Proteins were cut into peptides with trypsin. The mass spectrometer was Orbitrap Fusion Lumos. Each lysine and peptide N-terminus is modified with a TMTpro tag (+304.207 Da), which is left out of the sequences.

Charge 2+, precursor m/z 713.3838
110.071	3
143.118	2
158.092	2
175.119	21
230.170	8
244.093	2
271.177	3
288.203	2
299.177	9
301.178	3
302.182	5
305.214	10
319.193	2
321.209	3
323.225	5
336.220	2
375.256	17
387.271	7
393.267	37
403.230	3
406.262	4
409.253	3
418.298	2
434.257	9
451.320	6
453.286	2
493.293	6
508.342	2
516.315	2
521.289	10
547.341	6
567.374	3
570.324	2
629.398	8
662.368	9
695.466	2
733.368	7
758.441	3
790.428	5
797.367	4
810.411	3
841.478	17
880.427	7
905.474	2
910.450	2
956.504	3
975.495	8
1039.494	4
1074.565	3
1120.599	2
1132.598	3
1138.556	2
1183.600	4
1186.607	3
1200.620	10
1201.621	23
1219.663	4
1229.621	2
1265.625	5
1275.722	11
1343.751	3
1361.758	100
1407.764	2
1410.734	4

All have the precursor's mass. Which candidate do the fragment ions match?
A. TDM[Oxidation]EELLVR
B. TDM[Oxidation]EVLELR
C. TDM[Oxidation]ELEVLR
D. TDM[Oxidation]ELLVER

Answer: C (TDM[Oxidation]ELEVLR). The counts of b and y ions that match are 9 for A, 9 for B, 13 for C and 10 for D.

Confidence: 99%
Labelled peaks:
* 175.119 = y1
* 288.203 = y2
* 387.271 = y3
* 516.315 = y4
* 629.398 = y5
* 758.441 = y6
* 905.474 = y7
* 406.262 = b1
* 521.289 = b2
* 797.367 = b4
* 910.450 = b5
* 1039.494 = b6
* 1138.556 = b7
* 158.092 = y1-NH3
* 271.177 = y2-NH3
* 841.478 = y7-CH4SO
* 956.504 = y8-CH4SO
* 733.368 = b4-CH4SO
* 975.495 = b6-CH4SO
* 1074.565 = b7-CH4SO
* 493.293 = a2
* 305.214 = whole tag